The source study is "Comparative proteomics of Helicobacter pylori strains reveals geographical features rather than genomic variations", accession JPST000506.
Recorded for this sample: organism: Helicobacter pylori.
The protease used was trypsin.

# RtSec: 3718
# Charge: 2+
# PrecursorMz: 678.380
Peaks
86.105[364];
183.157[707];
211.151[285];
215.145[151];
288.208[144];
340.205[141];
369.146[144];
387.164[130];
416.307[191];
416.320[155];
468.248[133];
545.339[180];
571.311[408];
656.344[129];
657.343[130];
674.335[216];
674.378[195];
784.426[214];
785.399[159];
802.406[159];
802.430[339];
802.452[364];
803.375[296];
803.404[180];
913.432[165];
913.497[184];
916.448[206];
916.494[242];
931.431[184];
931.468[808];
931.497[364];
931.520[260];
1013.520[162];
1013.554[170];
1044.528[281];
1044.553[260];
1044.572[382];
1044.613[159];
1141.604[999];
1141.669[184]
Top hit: LTPLEQEELRK [0.99]
Chemical formula: C59H102N16O20; Monoisotopic mass: 1354.7456 Da; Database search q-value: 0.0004; Protein match: Protein translocase subunit SecD (secD, O26074); Species: Helicobacter pylori; Neutral mass: 1354.745 Da
Marked peaks: 545.34 -> y4, 674.38 -> y5, 802.45 -> y6, 931.50 -> y7, 1044.57 -> y8, 1141.60 -> y9, 571.31 -> y9++, 784.43 -> y6-H2O, 468.25 -> int PLEQ